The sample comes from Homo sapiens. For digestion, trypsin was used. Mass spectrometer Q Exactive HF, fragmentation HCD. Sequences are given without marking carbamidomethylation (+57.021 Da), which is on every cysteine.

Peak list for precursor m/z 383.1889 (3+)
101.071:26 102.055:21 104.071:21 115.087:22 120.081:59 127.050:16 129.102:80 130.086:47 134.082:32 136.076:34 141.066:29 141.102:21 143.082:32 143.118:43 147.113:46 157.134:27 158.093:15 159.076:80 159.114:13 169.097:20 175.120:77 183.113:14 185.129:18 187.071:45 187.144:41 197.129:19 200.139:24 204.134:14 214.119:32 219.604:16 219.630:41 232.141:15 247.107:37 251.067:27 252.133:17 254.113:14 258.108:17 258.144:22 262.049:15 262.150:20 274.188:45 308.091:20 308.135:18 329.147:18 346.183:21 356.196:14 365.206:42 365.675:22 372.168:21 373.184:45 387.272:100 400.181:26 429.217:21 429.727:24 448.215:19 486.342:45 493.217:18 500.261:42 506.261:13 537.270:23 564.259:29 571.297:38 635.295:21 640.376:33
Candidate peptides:
1. DAAAALAAM[Oxidation]NGR	99%
Mods: oxidation on M9; Formula: C45H78N16O17S; Monoisotopic mass: 1146.5452 Da; Error: -0.2 ppm; Backbone bonds with an ion: 10 of 11; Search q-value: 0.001; Taxon: Homo sapiens; Precursor neutral mass: 1146.545 Da
Peak annotations: y(1) +R 175.120, y(2) +G 232.141, y(3) +N 346.183, y(4) +M[Oxidation] 493.217, y(5) +A 564.259, y(6) +A 635.295, b(2) +DA 187.071, b(3) +A 258.108, b(4) +A 329.147, b(5) +A 400.181, y(1)-NH3 158.093, y(5)-CH4SO 500.261, y(6)-CH4SO 571.297, a(2) 159.076